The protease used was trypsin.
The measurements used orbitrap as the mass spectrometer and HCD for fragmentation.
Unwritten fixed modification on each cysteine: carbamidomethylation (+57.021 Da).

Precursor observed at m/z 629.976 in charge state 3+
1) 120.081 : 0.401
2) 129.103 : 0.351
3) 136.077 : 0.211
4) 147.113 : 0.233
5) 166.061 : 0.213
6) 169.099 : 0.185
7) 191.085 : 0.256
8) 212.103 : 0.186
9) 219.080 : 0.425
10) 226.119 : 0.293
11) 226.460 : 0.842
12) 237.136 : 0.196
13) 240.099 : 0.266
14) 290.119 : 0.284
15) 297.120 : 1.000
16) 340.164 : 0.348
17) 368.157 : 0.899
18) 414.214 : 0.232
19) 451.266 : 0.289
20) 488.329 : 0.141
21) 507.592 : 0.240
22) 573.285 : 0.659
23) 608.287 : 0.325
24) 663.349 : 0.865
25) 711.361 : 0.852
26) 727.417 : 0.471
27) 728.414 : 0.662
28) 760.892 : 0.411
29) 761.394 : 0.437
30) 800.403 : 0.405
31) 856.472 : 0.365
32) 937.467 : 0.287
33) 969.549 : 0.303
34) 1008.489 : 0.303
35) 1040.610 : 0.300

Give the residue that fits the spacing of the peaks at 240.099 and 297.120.
The match is glycine (G): gap 57.021, residue mass 57.021.

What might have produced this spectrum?
[Gln->pyro-Glu]-QGAGAVYLHAHHPDIYR, fairly confident, 90%

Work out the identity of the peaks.
y3 at 451.266, y5 at 663.349, y6 at 800.403, y7 at 937.467, y9 2+ at 573.285, y11 2+ at 711.361, y12 2+ at 760.892, b3 at 240.099, b4 at 297.120, b5 at 368.157, a3 at 212.103, a5 at 340.164, internal YLH at 414.214, imm Y at 136.077, y12 2+ isotope at 761.394

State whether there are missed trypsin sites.
No missed sites.

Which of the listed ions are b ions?
b3, b4 and b5.

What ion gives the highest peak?
The peak at m/z 297.120 comes from b4, that is, the first 4 residues (QGAG), charge 1+.

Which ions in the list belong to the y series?
y3, y5, y6, y7, y9, y11 and y12.